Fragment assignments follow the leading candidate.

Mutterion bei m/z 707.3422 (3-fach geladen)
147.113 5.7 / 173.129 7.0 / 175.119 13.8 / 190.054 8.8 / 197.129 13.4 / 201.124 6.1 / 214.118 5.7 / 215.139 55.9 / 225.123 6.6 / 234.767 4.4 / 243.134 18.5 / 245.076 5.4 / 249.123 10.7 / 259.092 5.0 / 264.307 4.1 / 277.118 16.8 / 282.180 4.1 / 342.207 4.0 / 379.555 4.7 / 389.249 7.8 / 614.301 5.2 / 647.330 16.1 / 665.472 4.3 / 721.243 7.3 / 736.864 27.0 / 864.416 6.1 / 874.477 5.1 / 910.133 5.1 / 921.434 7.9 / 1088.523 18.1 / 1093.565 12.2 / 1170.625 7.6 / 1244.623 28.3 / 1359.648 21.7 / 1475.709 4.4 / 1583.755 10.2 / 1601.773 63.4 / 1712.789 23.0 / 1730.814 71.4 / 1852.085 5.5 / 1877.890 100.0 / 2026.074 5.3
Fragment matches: 175.119 (y1 +R); 389.249 (y3 +LT); 647.330 (y5 +EE); 1088.523 (y10); 1244.623 (y11 +R); 1359.648 (y12 +D); 736.864 (y13++ +L); 1601.773 (y14 +E); 1730.814 (y15 +E); 1877.890 (y16 +F); 243.134 (b2 +EL); 614.301 (y11-NH3++); 1583.755 (y14-H2O); 1712.789 (y15-H2O); 225.123 (b2-H2O); 215.139 (a2); 245.076 (internal DE); 249.123 (internal FE-CO); 259.092 (internal EE); 277.118 (internal FE)
Best hit: ELFEELDRPAASDEELTR
Probability: 0.99
Monoisotopic mass: 2119.0069 Da
Error: -1.0 ppm
Backbone bonds with an ion: 10 of 17
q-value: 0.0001
From protein: Probable ATP-dependent RNA helicase DHX37 (DHX37, Q8IY37)
Residues: 811-828
Taxon: Homo sapiens
Residues the ladder does not order: E1-L2, P9-D13, L16-T17

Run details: The sample derives from Homo sapiens. The study tests a T2A self-cleaving peptide and a non-cleavable mutant as matched controls for TurboID proximity labeling, so that the protein of interest is present in both experimental and control setups. It is applied to find interactors of the glucocorticoid receptor and the SARS-CoV-2 nucleocapsid and NSP7 proteins in doxycycline-inducible human cells. Sample conditions: material: cells; extract: streptavidin pull-down of biotinylated proteins. enzyme=trypsin. Which instrument? Q Exactive HF. Peaks come from MaxQuant's processed lists, in which most multiply charged fragments are given as 1+.